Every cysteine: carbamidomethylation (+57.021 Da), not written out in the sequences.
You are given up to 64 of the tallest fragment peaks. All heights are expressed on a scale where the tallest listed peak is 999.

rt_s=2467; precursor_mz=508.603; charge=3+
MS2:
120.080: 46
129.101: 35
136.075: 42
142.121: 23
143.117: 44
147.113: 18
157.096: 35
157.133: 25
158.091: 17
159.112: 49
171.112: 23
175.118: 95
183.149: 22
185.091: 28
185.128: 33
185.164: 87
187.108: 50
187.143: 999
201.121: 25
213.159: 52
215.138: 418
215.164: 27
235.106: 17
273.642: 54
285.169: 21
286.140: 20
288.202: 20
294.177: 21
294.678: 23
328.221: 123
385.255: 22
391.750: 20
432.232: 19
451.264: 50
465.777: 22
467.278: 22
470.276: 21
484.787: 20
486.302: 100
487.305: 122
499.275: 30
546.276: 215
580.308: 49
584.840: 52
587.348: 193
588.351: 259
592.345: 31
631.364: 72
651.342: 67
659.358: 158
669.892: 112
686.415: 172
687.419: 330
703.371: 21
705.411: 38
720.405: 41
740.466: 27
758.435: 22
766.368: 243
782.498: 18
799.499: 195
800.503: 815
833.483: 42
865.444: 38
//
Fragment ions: y1 (175.118); y2 (288.202); y3 (451.264); y4 (580.308); y5 (651.342); y6 (766.368); y7 (865.444); b2 (285.169); b3 (432.232); b4 (546.276); b4^2 (273.642); b5 (659.358); b6 (758.435); y1-NH3 (158.091); a5 (631.364); immonium F (120.080); immonium Y (136.075)
ID: RQFNLVDAEYLR [confident, 99%]
PTMs: none
Explained intensity: 20%
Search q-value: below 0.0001
From protein: 1,4-alpha-glucan branching enzyme (CELE_T04A8.7, Q22137)
Residues whose order the peaks leave open: R1-Q2

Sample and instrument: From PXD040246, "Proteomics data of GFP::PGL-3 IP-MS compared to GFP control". Sample organism: Caenorhabditis elegans. Experimental condition: material: embryos; treatment: heat stress (26 °C); extract: GFP-Trap immunoprecipitation. Protein cleavage by trypsin. Acquisition details: instrument Orbitrap Exploris 480, fragmentation HCD.